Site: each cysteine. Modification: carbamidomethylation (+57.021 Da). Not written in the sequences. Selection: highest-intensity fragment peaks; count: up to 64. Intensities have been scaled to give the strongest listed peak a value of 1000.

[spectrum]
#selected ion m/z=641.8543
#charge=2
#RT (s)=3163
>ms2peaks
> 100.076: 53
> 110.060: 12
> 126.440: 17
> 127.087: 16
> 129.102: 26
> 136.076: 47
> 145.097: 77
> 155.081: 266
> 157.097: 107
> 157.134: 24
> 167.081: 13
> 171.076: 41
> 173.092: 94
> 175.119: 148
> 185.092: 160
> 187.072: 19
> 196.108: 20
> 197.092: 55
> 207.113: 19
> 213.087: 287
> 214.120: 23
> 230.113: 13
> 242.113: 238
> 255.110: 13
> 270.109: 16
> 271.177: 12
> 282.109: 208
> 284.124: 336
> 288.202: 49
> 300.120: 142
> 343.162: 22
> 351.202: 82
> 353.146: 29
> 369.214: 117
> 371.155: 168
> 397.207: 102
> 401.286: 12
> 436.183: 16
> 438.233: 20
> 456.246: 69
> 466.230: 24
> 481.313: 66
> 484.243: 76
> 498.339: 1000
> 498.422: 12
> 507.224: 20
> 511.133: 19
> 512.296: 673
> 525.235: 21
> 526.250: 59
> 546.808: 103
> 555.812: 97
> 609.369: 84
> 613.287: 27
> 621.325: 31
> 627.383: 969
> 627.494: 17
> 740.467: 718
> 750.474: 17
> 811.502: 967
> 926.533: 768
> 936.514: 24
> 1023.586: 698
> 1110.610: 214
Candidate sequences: {"ATSPDAIEPLLR": "99%"}
Theoretical neutral mass: 1281.6929 Da | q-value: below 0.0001 | Organism: Sordaria macrospora | Measured neutral mass: 1281.694 Da | Order not shown by the fragments: A1-T2
Peak identities: [(175.12, "y1"), (288.20, "y2"), (401.29, "y3"), (498.34, "y4"), (627.38, "y5"), (740.47, "y6"), (811.50, "y7"), (926.53, "y8"), (1023.59, "y9"), (512.30, "y9^2"), (1110.61, "y10"), (555.81, "y10^2"), (173.09, "b2"), (271.18, "y2-NH3"), (481.31, "y4-NH3"), (609.37, "y5-H2O"), (546.81, "y10-H2O^2"), (155.08, "b2-H2O"), (242.11, "b3-H2O"), (525.24, "b6-H2O"), (145.10, "a2"), (157.10, "internal SP-CO"), (167.08, "internal SP-H2O"), (185.09, "internal SP"), (187.07, "internal DA"), (213.09, "internal PD"), (282.11, "internal SPD-H2O"), (284.12, "internal PDA"), (300.12, "internal SPD"), (371.16, "internal SPDA"), (397.21, "internal PDAI"), (526.25, "internal PDAIE")]

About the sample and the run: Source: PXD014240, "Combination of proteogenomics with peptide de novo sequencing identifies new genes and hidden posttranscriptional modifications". Organism of origin: Sordaria macrospora. Conditions of this sample: strain: R19027 (wild type); genotype: wild type; genome: PRJNA391581; material: mycelium; time: 7 days; medium: BMM liquid medium; method: trypsin digestion, pH 8. Peptides were produced with trypsin as the protease.